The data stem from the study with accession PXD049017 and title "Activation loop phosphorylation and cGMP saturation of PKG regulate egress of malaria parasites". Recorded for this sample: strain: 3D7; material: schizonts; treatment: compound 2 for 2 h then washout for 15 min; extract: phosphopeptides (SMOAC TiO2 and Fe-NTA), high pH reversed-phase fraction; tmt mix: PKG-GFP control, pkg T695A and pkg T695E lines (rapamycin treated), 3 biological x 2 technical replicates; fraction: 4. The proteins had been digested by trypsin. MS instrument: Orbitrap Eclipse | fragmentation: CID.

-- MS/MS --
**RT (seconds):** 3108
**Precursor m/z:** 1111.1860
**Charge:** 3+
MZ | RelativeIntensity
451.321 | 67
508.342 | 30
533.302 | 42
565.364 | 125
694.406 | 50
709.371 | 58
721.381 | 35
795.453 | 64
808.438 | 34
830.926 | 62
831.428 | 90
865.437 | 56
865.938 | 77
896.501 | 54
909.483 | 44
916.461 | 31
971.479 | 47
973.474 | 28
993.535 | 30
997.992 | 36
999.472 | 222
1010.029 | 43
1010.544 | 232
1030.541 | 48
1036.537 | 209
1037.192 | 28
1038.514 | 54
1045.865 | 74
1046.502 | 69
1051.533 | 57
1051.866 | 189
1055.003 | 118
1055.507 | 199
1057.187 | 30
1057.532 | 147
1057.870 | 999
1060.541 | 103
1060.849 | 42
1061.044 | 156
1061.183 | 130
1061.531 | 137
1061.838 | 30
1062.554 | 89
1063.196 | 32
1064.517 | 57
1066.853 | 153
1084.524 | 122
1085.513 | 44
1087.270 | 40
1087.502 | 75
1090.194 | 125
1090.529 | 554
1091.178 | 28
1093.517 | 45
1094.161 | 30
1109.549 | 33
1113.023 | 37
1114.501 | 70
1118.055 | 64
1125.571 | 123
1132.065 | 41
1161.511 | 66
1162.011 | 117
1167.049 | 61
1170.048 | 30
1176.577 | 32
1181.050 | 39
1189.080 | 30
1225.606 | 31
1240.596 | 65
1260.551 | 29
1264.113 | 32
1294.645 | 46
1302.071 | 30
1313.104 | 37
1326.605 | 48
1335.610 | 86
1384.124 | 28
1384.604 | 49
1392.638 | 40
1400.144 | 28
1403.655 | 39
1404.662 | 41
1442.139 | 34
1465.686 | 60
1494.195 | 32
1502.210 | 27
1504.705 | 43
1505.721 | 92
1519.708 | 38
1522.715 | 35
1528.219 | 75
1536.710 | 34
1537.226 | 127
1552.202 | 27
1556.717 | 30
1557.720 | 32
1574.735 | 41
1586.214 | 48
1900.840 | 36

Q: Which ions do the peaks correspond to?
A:
451.321 y1 +K(tmtpro)
508.342 y2 +G
565.364 y3 +G
694.406 y4 +E
795.453 y5 +T
896.501 y6 +T
1010.544 y7 +N
1125.571 y8 +D
1240.596 y9 +D
1403.655 y10 +Y
1504.705 y11 +T
1167.049 y15^2+
1400.144 y19^2+
533.302 b2 +(tmtpro)-NN
721.381 b4 +ST
999.472 b6 +YD
1114.501 b7 +D
830.926 b9^2+ +K(tmtpro)N
1161.511 b14^2+
1060.541 y14-H3PO4^2+
1118.055 y15-H3PO4^2+
865.437 b10-H3PO4^2+
1055.003 b13-H3PO4^2+
1260.551 b16-NH3^2+
971.479 a6
831.428 b9^2+ iso1
865.938 b10-H3PO4^2+ iso1
1055.507 b13-H3PO4^2+ iso1
1061.044 y14-H3PO4^2+ iso1
1162.011 b14^2+ iso1
1404.662 y10 iso1

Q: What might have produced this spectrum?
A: {"(tmtpro)-NNSTYDDK(tmtpro)NS(ph)TYDDNTTEGGK(tmtpro)": "98%"}

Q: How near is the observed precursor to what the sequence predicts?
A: Computed m/z 1111.1855, giving +0.4 ppm error.